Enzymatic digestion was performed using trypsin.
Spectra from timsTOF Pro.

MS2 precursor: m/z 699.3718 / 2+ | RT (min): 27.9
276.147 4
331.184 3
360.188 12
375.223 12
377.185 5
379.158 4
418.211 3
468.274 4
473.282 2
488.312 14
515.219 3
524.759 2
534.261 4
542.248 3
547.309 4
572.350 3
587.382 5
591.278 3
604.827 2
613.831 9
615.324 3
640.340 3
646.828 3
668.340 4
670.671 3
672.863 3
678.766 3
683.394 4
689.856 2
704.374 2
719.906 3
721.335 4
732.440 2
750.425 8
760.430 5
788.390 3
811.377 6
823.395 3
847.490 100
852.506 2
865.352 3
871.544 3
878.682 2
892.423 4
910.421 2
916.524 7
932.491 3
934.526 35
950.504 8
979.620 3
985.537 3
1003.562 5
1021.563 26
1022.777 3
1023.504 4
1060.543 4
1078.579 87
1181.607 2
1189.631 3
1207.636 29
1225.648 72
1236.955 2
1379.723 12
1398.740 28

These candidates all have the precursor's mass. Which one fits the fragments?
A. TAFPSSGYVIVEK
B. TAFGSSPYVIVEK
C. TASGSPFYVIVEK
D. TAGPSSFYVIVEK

Option B: TAFGSSPYVIVEK. b and y ion matches: 10 for A, 13 for B, 8 for C and 8 for D.

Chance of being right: 0.99
Fragment ions:
847.490: y7
1078.579: y10
1225.648: y11
934.526: y8
1207.636: y11-H2O
1021.563: y9
488.312: y4
375.223: y3
750.425: y6
916.524: y8-H2O
811.377: b8
587.382: y5
1003.562: y9-H2O
377.185: b4
1023.504: b10
892.423: b9-H2O
640.340: y12-NH3++
732.440: y6-H2O
910.421: b9